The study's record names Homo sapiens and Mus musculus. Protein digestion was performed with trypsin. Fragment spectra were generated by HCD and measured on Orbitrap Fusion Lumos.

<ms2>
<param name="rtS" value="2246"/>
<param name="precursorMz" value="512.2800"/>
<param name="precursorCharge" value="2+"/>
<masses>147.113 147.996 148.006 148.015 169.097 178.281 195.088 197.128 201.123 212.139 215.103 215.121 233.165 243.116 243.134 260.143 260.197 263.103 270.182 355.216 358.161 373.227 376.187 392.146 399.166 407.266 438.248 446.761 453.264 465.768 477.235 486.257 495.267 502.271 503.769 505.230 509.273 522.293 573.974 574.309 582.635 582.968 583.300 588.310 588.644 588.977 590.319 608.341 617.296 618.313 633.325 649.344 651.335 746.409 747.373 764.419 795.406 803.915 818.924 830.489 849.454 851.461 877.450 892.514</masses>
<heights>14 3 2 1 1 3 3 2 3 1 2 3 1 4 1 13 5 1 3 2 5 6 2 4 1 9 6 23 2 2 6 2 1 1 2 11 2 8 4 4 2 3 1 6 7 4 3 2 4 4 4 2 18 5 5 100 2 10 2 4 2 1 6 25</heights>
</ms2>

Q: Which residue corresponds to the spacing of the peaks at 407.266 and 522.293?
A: With a residue mass of 115.027, aspartate (D) matches the gap of 115.027.

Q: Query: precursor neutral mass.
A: By the relation M = (m/z − 1.00728) × 2, M is 1022.545 Da.

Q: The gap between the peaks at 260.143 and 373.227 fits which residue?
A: The residue matching the gap of 113.084 is leucine or isoleucine (L/I), residue mass 113.084.

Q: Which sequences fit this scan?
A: {"MKLEDFIK": "confident"}

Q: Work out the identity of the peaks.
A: 147.113 = y1; 243.116 = b2-NH3; 243.134 = int(LE); 260.143 = b2; 260.197 = y2; 263.103 = int(DF); 355.216 = b3-H2O; 358.161 = int(LED); 373.227 = b3; 376.187 = int(DFI); 392.146 = int(EDF); 407.266 = y3; 438.248 = y7-NH3^2; 446.761 = y7^2; 486.257 = int(KLED); 502.271 = b4; 503.769 = precursor-NH3^2; 505.230 = int(LEDF); 522.293 = y4; 617.296 = b5; 633.325 = y5-H2O; 651.335 = y5; 746.409 = y6-H2O; 764.419 = y6; 849.454 = a7; 877.450 = b7; 892.514 = y7

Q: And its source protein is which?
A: IQ motif and SEC7 domain-containing protein 1 (IQSEC1, Q6DN90, Homo sapiens), residues 677 to 684.

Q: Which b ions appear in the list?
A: b2, b3, b4, b5 and b7.

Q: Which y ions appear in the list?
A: y1, y2, y3, y4, y5, y6 and y7.